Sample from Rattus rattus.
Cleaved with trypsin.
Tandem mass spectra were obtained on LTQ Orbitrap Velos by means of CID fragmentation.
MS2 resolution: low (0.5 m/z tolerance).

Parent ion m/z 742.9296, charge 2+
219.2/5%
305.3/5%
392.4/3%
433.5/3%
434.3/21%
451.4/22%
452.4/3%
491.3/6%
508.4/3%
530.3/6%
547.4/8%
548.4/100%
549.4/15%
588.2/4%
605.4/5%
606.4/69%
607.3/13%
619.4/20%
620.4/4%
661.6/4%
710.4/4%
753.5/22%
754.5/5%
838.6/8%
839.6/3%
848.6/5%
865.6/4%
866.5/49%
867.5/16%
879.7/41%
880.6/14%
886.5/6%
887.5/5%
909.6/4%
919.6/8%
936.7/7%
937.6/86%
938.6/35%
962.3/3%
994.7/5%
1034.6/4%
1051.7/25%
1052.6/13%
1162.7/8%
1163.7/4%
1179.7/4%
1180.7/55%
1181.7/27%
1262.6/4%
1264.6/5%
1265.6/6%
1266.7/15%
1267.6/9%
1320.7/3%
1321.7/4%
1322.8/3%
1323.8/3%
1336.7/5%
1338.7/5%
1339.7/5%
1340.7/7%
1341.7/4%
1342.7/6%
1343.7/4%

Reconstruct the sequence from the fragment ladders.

The precursor sits at m/z 742.9296 with charge 2+, so the neutral mass is 1483.845 Da.

Start at 19.018 (water plus a proton) and follow the y series from the C-terminus:
y1 451.4: +432.4 = K(+304.21)
y2 548.4: +97.0 = P
y3 619.4: +71.0 = A
y5 879.7: +260.3 = a gap that could be E + M, or F + L/I, or L/I + M(+15.99), or P + Y
y6 994.7: +115.0 = D
y7 1051.7: +57.0 = G
What remains between the final y ion and the whole peptide (MH+)? 433.2 = E with the terminal +304.21

b series, reading in from the N-terminus, initial value a proton (1.007):
b1 434.3: +433.3 = E with the terminal +304.21
b2 491.3: +57.0 = G
b3 606.4: +115.1 = D
b4 753.5: +147.1 = F
b5 866.5: +113.0 = L/I
b6 937.6: +71.1 = A
b7 1034.6: +97.0 = P
Whole peptide (MH+, less water) minus the last b ion: 432.2 = K(+304.21)

(+304.21)-EGDFLAPK(+304.21) matches; calculated mass 1483.850 Da. The masses do not tell L from I, so that choice is not read from the ladders.

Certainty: very high, 99%
Peak annotations: 434.3 b1; 451.4 y1; 452.4 y1 isotope; 491.3 b2; 530.3 y2-H2O; 548.4 y2; 549.4 y2 isotope; 606.4 b3; 607.3 b3 isotope; 619.4 y3; 620.4 y3 isotope; 753.5 b4; 754.5 b4 isotope; 838.6 a5; 848.6 b5-H2O; 866.5 b5; 867.5 b5 isotope; 879.7 y5; 880.6 y5 isotope; 909.6 a6; 919.6 b6-H2O; 937.6 b6; 938.6 b6 isotope; 994.7 y6; 1034.6 b7; 1051.7 y7; 1052.6 y7 isotope